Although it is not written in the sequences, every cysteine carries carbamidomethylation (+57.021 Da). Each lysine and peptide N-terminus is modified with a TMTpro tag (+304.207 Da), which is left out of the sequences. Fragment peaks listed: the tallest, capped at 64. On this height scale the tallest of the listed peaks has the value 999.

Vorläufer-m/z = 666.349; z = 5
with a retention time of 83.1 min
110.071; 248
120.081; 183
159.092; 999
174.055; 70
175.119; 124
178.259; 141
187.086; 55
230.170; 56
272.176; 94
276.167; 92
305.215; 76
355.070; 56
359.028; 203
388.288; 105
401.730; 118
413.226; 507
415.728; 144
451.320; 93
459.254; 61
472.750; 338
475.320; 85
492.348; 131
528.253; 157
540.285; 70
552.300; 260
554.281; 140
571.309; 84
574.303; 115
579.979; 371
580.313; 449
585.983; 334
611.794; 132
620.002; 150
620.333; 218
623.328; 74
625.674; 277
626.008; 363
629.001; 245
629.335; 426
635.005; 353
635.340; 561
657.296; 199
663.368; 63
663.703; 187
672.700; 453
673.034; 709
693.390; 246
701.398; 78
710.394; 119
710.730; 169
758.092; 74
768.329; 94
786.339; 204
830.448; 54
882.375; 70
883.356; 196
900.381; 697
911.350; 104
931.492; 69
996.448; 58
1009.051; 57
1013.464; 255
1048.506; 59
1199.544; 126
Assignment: GIW(diox)HNYDKTFLIWINEEDHTR, 0.90
Calculated monoisotopic mass: 3326.6970 Da; Neutral mass: 3326.709 Da; Residues whose order the peaks leave open: G1-I2
Annotated peaks:
m/z 175.119: y1 +R
m/z 276.167: y2 +T
m/z 413.226: y3 +H
m/z 528.253: y4 +D
m/z 657.296: y5 +E
m/z 786.339: y6 +E
m/z 900.381: y7 +N
m/z 1013.464: y8 +I
m/z 1199.544: y9 +W
m/z 475.320: b2 +GI
m/z 693.390: b3 +W(diox)
m/z 830.448: b4 +H
m/z 415.728: b4++
m/z 472.750: b5++ +N
m/z 554.281: b6++ +Y
m/z 611.794: b7++ +D
m/z 552.300: b8+++ +K
m/z 585.983: b9+++ +T
m/z 635.005: b10+++ +F
m/z 672.700: b11+++ +L
m/z 710.394: b12+++ +I
m/z 768.329: y6-H2O
m/z 882.375: y7-H2O
m/z 883.356: y7-NH3
m/z 996.448: y8-NH3
m/z 110.071: immonium H
m/z 120.081: immonium F
m/z 159.092: immonium W
m/z 305.215: cleaved tag
m/z 635.340: b10+++ isotope
m/z 673.034: b11+++ isotope
m/z 710.730: b12+++ isotope

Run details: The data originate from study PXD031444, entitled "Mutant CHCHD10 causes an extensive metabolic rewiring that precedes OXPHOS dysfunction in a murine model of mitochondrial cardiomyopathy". Origin (species): Mus musculus. Experimental condition: material: heart. Protease: trypsin. Mass spectrometer Orbitrap Fusion Lumos, fragmentation HCD.